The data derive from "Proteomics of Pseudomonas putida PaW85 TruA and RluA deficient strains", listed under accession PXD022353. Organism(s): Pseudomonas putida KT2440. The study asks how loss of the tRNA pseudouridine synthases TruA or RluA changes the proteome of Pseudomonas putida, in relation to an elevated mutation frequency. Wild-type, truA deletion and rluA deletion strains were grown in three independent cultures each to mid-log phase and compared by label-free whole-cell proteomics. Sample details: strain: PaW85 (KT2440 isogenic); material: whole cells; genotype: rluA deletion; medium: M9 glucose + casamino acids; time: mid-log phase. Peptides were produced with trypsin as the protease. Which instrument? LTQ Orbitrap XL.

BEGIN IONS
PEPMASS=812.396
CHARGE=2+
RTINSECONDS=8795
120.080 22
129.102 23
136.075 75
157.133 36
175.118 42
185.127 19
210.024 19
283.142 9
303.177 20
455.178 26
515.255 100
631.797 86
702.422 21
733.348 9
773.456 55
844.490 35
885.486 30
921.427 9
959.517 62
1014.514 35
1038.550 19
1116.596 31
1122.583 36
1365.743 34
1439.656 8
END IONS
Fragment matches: 175.118 (y1), 702.422 (y6), 773.456 (y7), 844.490 (y8), 959.517 (y9), 1122.583 (y10), 1439.656 (y13), 185.127 (b2), 157.133 (a2), 136.075 (imm Y)
Ranking:
1. LADSDYDAAAETIIR 0.99
Elemental formula: C69H110N18O27; Theoretical neutral mass: 1622.7788 Da; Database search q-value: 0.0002; Protein match: TetR family transcriptional regulator (PP_4295, Q88F05); Residues the ladder does not order: L1-A2, D3-D5, A10-I14